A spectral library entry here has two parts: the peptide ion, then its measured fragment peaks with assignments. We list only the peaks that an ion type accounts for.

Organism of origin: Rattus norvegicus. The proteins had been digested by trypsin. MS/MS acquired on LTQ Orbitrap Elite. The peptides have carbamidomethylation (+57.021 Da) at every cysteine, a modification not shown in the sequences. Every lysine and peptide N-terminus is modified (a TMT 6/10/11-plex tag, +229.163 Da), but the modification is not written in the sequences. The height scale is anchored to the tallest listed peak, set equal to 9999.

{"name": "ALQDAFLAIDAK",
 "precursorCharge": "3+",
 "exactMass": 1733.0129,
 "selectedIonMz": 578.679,
 "peakList": [[120.0807,9604,"immonium F"],[157.1336,2311,"internal-LA-CO"],[185.1278,850,"internal-LA"],[229.1179,662,"internal-ID"],[230.1698,2949,"intact tag"],[301.2083,986,"b1"],[376.2759,3134,"y1"],[414.2922,1319,"b2"],[447.3128,6918,"y2"],[542.3528,1040,"b3"],[562.3401,8027,"y3"],[657.3779,7646,"b4"],[675.4252,3383,"y4"],[728.4136,9999,"b5"],[746.4624,3449,"y5"],[847.4909,1322,"a6"],[859.5551,629,"y6"],[875.4830,9242,"b6"],[988.5690,1283,"b7"],[989.5844,766,"y7-NH3"]]}
Assignment confidence: 99%

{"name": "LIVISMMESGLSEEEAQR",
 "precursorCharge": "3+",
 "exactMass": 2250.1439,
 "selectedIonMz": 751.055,
 "peakList": [[104.0527,9428,"immonium M"],[175.1189,5060,"y1"],[456.3423,6009,"b2"],[503.2595,4117,"y4"],[555.4110,8069,"b3"],[668.4959,5685,"b4"],[737.5204,5790,"b5-H2O"],[755.5253,9999,"b5"],[848.3835,6698,"y7"],[886.5754,5123,"b6"],[1018.4996,5171,"y9"],[1105.5347,4654,"y10"]]}
Assignment confidence: 99%

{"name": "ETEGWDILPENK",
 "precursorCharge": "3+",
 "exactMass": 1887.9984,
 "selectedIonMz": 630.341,
 "peakList": [[159.0918,1094,"immonium W"],[199.1079,857,"internal-PE-CO"],[227.1030,923,"internal-PE"],[230.1701,6874,"intact tag"],[350.1981,488,"y4-NH3++"],[358.7105,1797,"y4++"],[359.2123,1876,"b1"],[376.2758,3220,"y1"],[490.3191,4294,"y2"],[589.2997,1274,"b3"],[619.3607,2756,"y3"],[646.3256,1914,"b4"],[716.4146,6899,"y4"],[947.4312,9999,"b6"]]}
Assignment confidence: 99%